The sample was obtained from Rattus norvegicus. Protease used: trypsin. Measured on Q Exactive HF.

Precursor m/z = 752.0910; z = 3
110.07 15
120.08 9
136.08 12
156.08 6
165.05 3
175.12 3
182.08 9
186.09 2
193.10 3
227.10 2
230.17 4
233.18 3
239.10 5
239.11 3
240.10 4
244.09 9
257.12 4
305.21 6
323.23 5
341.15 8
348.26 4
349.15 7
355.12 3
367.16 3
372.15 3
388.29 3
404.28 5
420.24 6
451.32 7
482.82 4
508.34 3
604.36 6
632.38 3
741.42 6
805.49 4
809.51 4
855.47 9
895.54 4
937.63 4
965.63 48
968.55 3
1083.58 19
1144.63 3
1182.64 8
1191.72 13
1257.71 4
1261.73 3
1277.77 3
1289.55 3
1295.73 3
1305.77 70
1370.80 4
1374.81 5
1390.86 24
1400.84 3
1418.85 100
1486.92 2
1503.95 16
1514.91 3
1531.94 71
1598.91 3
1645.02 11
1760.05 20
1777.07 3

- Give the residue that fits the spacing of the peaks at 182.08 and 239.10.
  For a gap of 57.02, the match is glycine (G), with residue mass 57.02.

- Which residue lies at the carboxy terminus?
  It is tyrosine (Y).

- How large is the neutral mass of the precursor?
  2253.251 Da, the result of (m/z minus 1.00728) times 3.

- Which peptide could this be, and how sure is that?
  [TMTpro]-DLK[TMTpro]PENLLIDQQGY
How sure: 99%

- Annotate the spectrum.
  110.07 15 unknown
120.08 9 unknown
136.08 12 Imm-Y
156.08 6 unknown
165.05 3 unknown
175.12 3 unknown
182.08 9 y1
186.09 2 internal QG
193.10 3 unknown
227.10 2 internal PE
230.17 4 unknown
233.18 3 unknown
239.10 5 y2
239.11 3 unknown
240.10 4 unknown
244.09 9 internal EN
257.12 4 internal QQ
305.21 6 cleaved tag
323.23 5 unknown
341.15 8 internal PEN
348.26 4 unknown
349.15 7 y3-H2O
355.12 3 unknown
367.16 3 y3
372.15 3 internal DQQ
388.29 3 unknown
404.28 5 unknown
420.24 6 b1
451.32 7 unknown
482.82 4 unknown
508.34 3 unknown
604.36 6 unknown
632.38 3 unknown
741.42 6 unknown
805.49 4 unknown
809.51 4 unknown
855.47 9 unknown
895.54 4 unknown
937.63 4 a3
965.63 48 b3
968.55 3 unknown
1083.58 19 unknown
1144.63 3 unknown
1182.64 8 unknown
1191.72 13 b5
1257.71 4 unknown
1261.73 3 unknown
1277.77 3 a6
1289.55 3 unknown
1295.73 3 unknown
1305.77 70 b6
1370.80 4 unknown
1374.81 5 unknown
1390.86 24 a7
1400.84 3 b7-H2O
1418.85 100 b7
1486.92 2 unknown
1503.95 16 unknown
1514.91 3 b8-NH3
1531.94 71 b8
1598.91 3 unknown
1645.02 11 b9
1760.05 20 b10
1777.07 3 unknown

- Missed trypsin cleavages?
  It has none.